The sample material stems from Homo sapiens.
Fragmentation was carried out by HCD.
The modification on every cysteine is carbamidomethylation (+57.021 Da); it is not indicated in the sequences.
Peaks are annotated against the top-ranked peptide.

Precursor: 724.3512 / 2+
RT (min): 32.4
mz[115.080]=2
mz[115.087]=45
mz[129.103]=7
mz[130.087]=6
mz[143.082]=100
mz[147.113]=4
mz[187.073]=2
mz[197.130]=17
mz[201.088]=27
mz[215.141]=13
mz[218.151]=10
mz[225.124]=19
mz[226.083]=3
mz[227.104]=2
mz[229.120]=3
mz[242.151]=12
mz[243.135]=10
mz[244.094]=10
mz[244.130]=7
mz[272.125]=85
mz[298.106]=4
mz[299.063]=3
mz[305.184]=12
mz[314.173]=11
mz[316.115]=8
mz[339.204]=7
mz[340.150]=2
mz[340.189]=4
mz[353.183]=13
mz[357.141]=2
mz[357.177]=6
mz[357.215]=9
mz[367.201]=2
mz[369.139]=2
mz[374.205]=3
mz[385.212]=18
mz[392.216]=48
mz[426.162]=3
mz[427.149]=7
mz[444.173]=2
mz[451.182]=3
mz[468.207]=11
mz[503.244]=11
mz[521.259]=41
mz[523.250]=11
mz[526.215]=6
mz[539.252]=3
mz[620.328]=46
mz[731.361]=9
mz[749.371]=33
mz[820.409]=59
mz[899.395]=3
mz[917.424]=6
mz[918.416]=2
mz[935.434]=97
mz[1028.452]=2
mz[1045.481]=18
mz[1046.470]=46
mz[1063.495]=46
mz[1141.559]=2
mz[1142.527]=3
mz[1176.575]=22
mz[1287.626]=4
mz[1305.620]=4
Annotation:
y1: 147.113
y2: 218.151
y3: 305.184
y4: 392.216
y5: 521.259
y6: 620.328
y7: 749.371
y8: 820.409
y9: 935.434
y10: 1063.495
y11: 1176.575
y12: 1305.620
b2: 143.082
b3: 272.125
b4: 385.212
y1-18: 129.103
y1-17: 130.087
y4-18: 374.205
y5-18: 503.244
y7-18: 731.361
y9-18: 917.424
y9-17: 918.416
y10-18: 1045.481
y10-17: 1046.470
y10-18^2: 523.250
b4-18: 367.201
a2: 115.087
a3: 244.130
a4: 357.215
int DA: 187.073
int AE: 201.088
int EL-28: 215.141
int EL-18: 225.124
int EV: 229.120
int LQ: 242.151
int EL: 243.135
int QD: 244.094
int DAE-18: 298.106
int AEL: 314.173
int DAE: 316.115
int LQD: 357.177
int QDAE: 444.173
Candidate: AAELQDAEVESSAK
Match confidence: 0.99
Molecular formula: C59H98N16O26; Calculated monoisotopic mass: 1446.6838 Da; Share of listed intensity explained: 90%; Backbone bonds with an ion: 12 of 13; From protein: Opioid growth factor receptor (OGFR, Q9NZT2); Residues whose order the peaks leave open: none